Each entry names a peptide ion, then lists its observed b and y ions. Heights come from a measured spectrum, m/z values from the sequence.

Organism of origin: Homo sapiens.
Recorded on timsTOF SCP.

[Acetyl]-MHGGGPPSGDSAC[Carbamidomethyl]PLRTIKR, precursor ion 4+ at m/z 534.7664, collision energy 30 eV
	303.214=16% y2
	311.117=12% b2
	368.139=18% b3
	410.674=18% b9 2+
	425.160=39% b4
	442.295=43% y7 2+
	482.182=100% b5
	517.346=56% y4
	522.311=20% y8 2+
	557.829=30% y9 2+
	579.234=11% b6
	601.345=38% y10 2+
	658.859=29% y11 2+
	687.370=28% y12 2+
	730.886=43% y13 2+
	779.412=58% y14 2+
	913.471=28% y18 2+
	935.368=16% b10

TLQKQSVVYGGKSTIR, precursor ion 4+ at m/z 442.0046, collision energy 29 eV
	343.198=76% b3
	359.714=100% y7 2+
	389.251=100% y3
	441.246=45% y8 2+
	476.283=96% y4
	599.351=86% b5
	604.378=51% y5
	647.859=82% y12 2+
	661.399=54% y6
	718.421=47% y7
	785.452=19% b7
	881.484=66% y8

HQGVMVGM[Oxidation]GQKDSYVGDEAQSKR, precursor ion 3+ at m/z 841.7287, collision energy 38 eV
	266.125=77% b2
	390.246=50% y3
	417.209=68% y7 2+
	422.215=38% b4
	518.305=100% y4
	553.255=70% b5
	589.342=47% y5
	652.324=45% b6
	686.311=62% b13 2+
	709.345=50% b7
	718.384=75% y6
	805.892=65% y14 2+
	833.411=45% y7
	890.433=22% y8
	913.402=31% b9
	936.431=57% y17 2+
	989.501=35% y9
	1129.531=39% y21 2+
	1239.596=72% y11

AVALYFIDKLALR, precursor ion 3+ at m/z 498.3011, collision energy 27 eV
	288.203=14% y2
	359.240=48% y3
	414.769=48% y7 2+
	472.324=36% y4
	488.303=38% y8 2+
	569.835=100% y9 2+
	600.419=27% y5
	626.377=56% y10 2+
	661.895=85% y11 2+
	711.429=37% y12 2+
	715.446=18% y6
	828.530=29% y7
	975.599=34% y8
	1138.662=29% y9

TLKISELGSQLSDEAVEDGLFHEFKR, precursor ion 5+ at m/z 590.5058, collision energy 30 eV
	303.214=67% y2
	450.282=33% y3
	465.269=68% b9 2+
	517.283=95% y8 2+
	529.298=49% b10 2+
	543.350=69% b5
	574.796=100% y9 2+
	579.325=38% y4
	639.317=85% y10 2+
	672.393=62% b6
	716.384=12% y5
	724.370=11% y12 2+
	785.477=10% b7
	846.405=49% y14 2+
	863.452=63% y6
	976.536=72% y7
	1033.558=43% y8

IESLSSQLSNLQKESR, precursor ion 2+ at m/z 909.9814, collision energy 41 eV
	243.134=100% b2
	262.151=79% y2
	330.166=46% b3
	391.194=48% y3
	519.289=78% y4
	647.347=35% y5
	760.431=27% y6
	858.457=68% b8
	874.474=40% y7
	945.489=46% b9
	961.506=76% y8
	1074.590=9% y9
	1172.616=81% b11
	1289.681=9% y11

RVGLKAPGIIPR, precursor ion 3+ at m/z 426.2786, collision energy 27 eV
	256.177=35% b2
	272.172=47% y2
	313.198=22% b3
	313.211=51% b6 2+
	326.711=100% y6 2+
	385.256=30% y3
	390.248=47% b8 2+
	426.277=25% y8 2+
	426.282=75% b4
	446.790=30% b9 2+
	498.340=38% y4
	503.332=23% b10 2+
	554.377=52% b5
	555.361=95% y5
	625.414=28% b6
	652.414=62% y6
	723.451=31% y7
	779.489=20% b8

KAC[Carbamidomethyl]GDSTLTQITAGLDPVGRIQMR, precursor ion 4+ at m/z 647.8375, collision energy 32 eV
	360.170=27% b3
	417.191=37% b4
	417.195=26% b8 2+
	430.250=36% y7 2+
	478.777=61% y8 2+
	532.218=27% b5
	547.302=30% y4
	588.290=35% b11 2+
	592.832=50% y10 2+
	619.250=20% b6
	621.343=42% y11 2+
	638.814=39% b12 2+
	656.861=40% y12 2+
	707.385=43% y13 2+
	720.298=39% b7
	763.927=100% y14 2+
	816.898=57% b16 2+
	827.956=29% y15 2+
	833.382=23% b8
	934.430=26% b9
	956.546=25% y8
	1062.488=26% b10

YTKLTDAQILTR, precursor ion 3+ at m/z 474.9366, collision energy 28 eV
	276.167=37% y2
	304.176=68% b5 2+
	389.251=83% y3
	393.213=77% b3
	502.335=72% y4
	506.297=81% b4
	630.393=59% y5
	701.430=47% y6
	722.372=62% b6
	816.457=100% y7
	917.505=84% y8
	921.468=12% b8

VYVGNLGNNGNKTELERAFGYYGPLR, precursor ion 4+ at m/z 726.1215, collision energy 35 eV
	263.139=81% b2
	288.203=45% y2
	362.207=58% b3
	385.256=68% y3
	442.277=57% y4
	522.269=18% y9 2+
	533.272=40% b5
	600.320=100% y10 2+
	605.341=11% y5
	664.841=73% y11 2+
	721.383=55% y12 2+
	785.904=43% y13 2+
	787.402=61% b15 2+
	825.425=34% y7
	836.428=60% y14 2+
	900.476=65% y15 2+
	965.492=68% b18 2+
	972.494=17% y8
	986.008=55% y17 2+
	1043.029=53% y18 2+
	1043.531=55% y9
	1067.537=19% b20 2+
	1128.561=27% y20 2+
	1230.601=16% b22 2+
	1270.636=9% y23 2+

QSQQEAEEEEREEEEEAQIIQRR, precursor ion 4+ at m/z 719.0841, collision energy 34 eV
	286.685=48% y4 2+
	343.227=93% y5 2+
	344.156=56% b3
	459.279=25% y3
	472.215=63% b4
	507.296=76% y8 2+
	571.817=100% y9 2+
	572.363=39% y4
	601.258=64% b5
	636.339=65% y10 2+
	672.295=49% b6
	685.447=69% y5
	765.381=60% y12 2+

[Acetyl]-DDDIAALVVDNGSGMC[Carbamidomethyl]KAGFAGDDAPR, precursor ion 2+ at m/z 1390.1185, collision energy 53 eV
	272.172=22% y2
	273.072=24% b2
	343.209=62% y3
	388.099=34% b3
	458.236=31% y4
	501.183=100% b4
	572.220=43% b5
	573.263=18% y5
	630.284=48% y6
	643.257=43% b6
	701.321=13% y7
	756.341=18% b7
	848.390=17% y8
	855.409=20% b8
	905.411=26% y9
	954.478=18% b9
	976.448=14% y10
	1069.505=16% b10
	1104.543=18% y11
	1264.574=7% y12

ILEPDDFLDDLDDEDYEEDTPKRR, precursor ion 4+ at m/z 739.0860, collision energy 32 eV
	227.175=28% b2
	278.688=29% y4 2+
	329.211=38% y5 2+
	356.218=61% b3
	451.246=20% y7 2+
	453.271=11% b4
	515.767=18% y8 2+
	556.368=29% y4
	568.298=27% b5
	597.299=32% y9 2+
	654.813=69% y10 2+
	657.415=32% y5
	683.325=36% b6
	719.334=55% y11 2+
	772.442=22% y6
	776.847=55% y12 2+
	830.393=79% b7
	834.361=100% y13 2+
	890.903=83% y14 2+
	943.477=18% b8
	948.416=23% y15 2+
	1005.930=39% y16 2+
	1058.504=28% b9
	1173.531=10% b10
	1193.591=20% y9

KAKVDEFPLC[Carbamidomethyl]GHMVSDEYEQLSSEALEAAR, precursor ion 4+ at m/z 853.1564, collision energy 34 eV
	214.155=49% b4 2+
	246.156=38% y2
	317.193=20% y3
	446.236=64% y4
	467.235=23% y9 2+
	514.792=77% b9 2+
	542.330=58% b5
	559.320=64% y5
	587.807=63% y11 2+
	594.808=59% b10 2+
	630.357=53% y6
	652.328=61% y12 2+
	691.848=18% b12 2+
	759.400=28% y7
	806.902=39% b14 2+
	818.441=39% b7
	846.432=59% y8
	850.418=37% b15 2+
	899.411=53% y16 2+
	907.932=43% b16 2+
	933.464=100% y9
	972.453=61% b17 2+
	1028.578=8% b9
	1046.548=73% y10
	1174.606=16% y11
	1182.535=46% b20 2+
	1188.608=32% b10
	1513.729=8% b13